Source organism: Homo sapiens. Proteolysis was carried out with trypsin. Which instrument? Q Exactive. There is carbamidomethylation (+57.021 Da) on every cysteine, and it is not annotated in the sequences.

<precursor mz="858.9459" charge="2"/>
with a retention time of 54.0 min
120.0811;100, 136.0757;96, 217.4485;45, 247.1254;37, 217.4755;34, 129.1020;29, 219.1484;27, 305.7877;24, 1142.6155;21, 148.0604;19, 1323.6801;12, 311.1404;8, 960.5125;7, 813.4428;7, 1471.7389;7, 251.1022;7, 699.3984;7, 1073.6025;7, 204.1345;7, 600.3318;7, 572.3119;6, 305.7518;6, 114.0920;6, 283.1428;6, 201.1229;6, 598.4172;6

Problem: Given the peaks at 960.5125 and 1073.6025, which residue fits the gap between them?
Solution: The observed gap, 113.0900, agrees with the residue mass of leucine or isoleucine (L/I), 113.0841.

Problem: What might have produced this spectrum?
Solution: {"KAGTELVNFLSYFVE": 0.99}

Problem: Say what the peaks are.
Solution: y1 148.0604, y2 247.1254, b6 600.3318, b7 699.3984, b8 813.4428, b9 960.5125, b10 1073.6025, b12 1323.6801, b11-H2O 1142.6155, b11-NH3^2 572.3119, internal-LS 201.1229, internal-SY 251.1022, Imm-F 120.0811, Imm-Y 136.0757

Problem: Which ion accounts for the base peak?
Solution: The annotation at m/z 120.0811 is Imm-F, which stands for the immonium ion of phenylalanine.